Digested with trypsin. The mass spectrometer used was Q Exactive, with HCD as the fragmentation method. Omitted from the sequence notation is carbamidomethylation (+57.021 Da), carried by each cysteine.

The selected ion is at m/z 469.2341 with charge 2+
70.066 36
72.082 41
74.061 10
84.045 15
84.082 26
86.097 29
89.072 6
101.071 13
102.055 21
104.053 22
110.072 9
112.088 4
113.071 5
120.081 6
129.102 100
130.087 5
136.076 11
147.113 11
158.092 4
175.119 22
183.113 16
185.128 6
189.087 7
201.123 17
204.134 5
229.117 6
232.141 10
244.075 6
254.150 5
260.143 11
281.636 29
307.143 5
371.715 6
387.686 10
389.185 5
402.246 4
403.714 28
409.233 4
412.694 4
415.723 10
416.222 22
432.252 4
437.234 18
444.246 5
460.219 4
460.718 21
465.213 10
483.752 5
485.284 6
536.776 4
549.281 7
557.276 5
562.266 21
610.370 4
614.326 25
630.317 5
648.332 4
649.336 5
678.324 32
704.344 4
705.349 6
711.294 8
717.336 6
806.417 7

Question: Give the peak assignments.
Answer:
- E-18 immonium, 84.05
- K-17 immonium, 84.08
- L/I immonium, 86.10
- E immonium, 102.06
- M immonium, 104.05
- R-17 immonium, 112.09
- y1-17, 158.09
- y1, 175.12
- b2, 260.14
- y6-64^2+, 371.72
- b3, 389.19
- y3, 402.25
- y6^2+, 403.71
- precursor-64^2+, 437.23
- precursor-17^2+, 460.72
- y4-64, 485.28
- y4, 549.28
- y5-64, 614.33
- y5, 678.32
- y6, 806.42

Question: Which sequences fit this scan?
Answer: {"MKEM[+15.9949]LNR": "very strong"}
Further peaks fit a co-eluting peptide: SEKVTGDEPGTCK, 3+, precursor 469.89. Ions: y1 147.11, y2 307.14, b4 444.25, y4 465.21, y5 562.27, b7 717.34